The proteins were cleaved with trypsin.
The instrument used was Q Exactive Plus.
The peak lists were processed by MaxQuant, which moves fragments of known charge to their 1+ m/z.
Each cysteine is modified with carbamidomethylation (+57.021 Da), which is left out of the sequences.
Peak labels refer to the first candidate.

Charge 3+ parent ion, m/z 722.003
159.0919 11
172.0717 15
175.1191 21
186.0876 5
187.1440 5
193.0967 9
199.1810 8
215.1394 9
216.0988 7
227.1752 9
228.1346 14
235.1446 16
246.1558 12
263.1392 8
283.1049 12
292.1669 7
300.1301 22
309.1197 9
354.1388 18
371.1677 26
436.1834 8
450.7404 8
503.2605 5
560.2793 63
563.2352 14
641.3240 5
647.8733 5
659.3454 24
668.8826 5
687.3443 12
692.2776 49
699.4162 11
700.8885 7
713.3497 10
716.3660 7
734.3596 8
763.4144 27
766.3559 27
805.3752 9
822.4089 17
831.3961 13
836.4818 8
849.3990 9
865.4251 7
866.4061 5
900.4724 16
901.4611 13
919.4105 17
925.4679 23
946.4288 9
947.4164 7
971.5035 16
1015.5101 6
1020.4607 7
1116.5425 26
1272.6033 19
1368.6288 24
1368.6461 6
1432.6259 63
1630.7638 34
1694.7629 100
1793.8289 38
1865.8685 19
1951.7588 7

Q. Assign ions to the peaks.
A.
175.1191	y1 +R
763.4144	y7
900.4724	y8 +H
450.7404	y8^2
971.5035	y9 +A
1272.6033	y12 +ADD
1432.6259	y13 +C
766.3559	y14^2 +V
1694.7629	y15 +Y
1793.8289	y16 +V
172.0717	b2 +GN
300.1301	b3 +Q
371.1677	b4 +A
699.4162	y7-64
1368.6288	y13-64
734.3596	y14-64^2
1630.7638	y15-64
283.1049	b3-17
354.1388	b4-17
216.0988	internal-GSA
235.1446	internal-VY-28
263.1392	internal-VY

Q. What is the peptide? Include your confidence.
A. GNQAVYVCADDAHGSAIM(+15.99)LR
Posterior probability: 0.99